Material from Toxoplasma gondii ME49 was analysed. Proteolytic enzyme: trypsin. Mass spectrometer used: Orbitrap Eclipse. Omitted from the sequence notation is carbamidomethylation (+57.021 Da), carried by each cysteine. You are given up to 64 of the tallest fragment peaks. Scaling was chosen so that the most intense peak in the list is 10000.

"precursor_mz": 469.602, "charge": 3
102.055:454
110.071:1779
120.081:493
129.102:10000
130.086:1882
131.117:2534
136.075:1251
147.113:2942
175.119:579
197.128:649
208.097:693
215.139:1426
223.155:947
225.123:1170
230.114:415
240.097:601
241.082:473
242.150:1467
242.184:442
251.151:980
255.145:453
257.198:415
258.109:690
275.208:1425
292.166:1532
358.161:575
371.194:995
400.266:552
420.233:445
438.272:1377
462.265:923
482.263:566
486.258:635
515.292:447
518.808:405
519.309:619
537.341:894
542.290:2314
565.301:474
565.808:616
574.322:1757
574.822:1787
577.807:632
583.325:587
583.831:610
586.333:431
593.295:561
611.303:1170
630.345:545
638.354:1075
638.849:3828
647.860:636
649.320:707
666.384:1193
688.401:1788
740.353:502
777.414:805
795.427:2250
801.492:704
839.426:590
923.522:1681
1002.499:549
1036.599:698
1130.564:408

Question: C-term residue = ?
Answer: K = lysine.

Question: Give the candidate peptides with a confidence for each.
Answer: LQEIKEEVYKK
Probability correct: 99%

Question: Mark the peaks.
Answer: 102.055 imm(E), 129.102 y1-18, 130.086 y1-17, 136.075 imm(Y), 147.113 y1, 225.123 b2-17, 230.114 int(QE-28), 240.097 int(QE-18), 242.150 b2, 257.198 y2-18, 258.109 int(QE), 275.208 y2, 292.166 int(YK), 358.161 int(EEV), 371.194 b3, 438.272 y3, 462.265 y7^2, 486.258 int(KEEV), 518.808 y8^2, 537.341 y4, 574.322 y9-18^2, 574.822 y9-18^2 iso1, 583.325 y9^2, 583.831 y9^2 iso1, 638.354 y10-18^2, 638.849 y10-17^2, 666.384 y5, 777.414 y6-18, 795.427 y6, 923.522 y7, 1036.599 y8

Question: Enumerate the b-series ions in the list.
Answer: b2 and b3.